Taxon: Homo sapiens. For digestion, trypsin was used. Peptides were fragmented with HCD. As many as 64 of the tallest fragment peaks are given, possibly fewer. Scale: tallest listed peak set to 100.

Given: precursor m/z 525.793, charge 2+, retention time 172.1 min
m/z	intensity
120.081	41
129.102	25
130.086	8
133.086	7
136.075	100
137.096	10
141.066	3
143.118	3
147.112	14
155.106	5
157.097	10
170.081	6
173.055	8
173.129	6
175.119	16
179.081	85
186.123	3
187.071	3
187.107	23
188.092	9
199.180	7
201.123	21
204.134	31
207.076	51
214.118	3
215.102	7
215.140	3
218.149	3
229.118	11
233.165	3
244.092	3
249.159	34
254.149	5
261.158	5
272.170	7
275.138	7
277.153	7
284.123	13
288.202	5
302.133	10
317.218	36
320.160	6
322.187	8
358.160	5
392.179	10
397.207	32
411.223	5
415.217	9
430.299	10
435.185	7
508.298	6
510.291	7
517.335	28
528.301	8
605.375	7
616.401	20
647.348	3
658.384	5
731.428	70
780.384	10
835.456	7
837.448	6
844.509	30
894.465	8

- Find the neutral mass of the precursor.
  Mass (neutral) 1049.571 Da, computed as (m/z − 1.00728) × 2.

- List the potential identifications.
  1. [+43.0058]-YLDVSILGK, 0.99

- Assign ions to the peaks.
  147.112  y1
204.134  y2
317.218  y3
430.299  y4
517.335  y5
616.401  y6
731.428  y7
844.509  y8
207.076  b1
320.160  b2
435.185  b3
129.102  y1-H2O
130.086  y1-NH3
186.123  y2-H2O
187.107  y2-NH3
179.081  a1
173.129  internal SI-CO
201.123  internal SI
215.102  internal DV
229.118  internal LD
284.123  internal DVS-H2O
302.133  internal DVS
415.217  internal LDVS
136.075  immonium Y